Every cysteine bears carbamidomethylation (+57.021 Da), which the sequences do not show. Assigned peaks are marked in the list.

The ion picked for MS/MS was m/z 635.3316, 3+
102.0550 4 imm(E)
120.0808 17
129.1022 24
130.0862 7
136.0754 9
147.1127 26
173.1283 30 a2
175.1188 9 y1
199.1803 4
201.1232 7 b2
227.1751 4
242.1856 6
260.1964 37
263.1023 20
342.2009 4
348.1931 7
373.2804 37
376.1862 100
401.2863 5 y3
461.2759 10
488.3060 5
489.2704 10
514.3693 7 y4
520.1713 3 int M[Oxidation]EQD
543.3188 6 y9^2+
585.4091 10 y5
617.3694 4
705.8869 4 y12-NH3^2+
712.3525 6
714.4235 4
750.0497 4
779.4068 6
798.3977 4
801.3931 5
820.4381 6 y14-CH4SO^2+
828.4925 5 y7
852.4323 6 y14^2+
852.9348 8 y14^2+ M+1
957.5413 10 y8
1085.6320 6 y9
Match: SLM[Oxidation]EQDVKENEALLLR, 0.99
PTMs: oxidation on M3; Formula: C80H138N22O29S; Calculated mass: 1902.9721 Da; Precursor error: +0.5 ppm; Share of listed intensity explained: 26%; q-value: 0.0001; Taxon: Mus musculus; Precursor neutral mass: 1902.973 Da; Residues the ladder does not order: S1-L2, M3-V7, N10-E11

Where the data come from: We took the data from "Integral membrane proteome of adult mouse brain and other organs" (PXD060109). Species: Mus musculus. Peptides were generated by digestion with trypsin.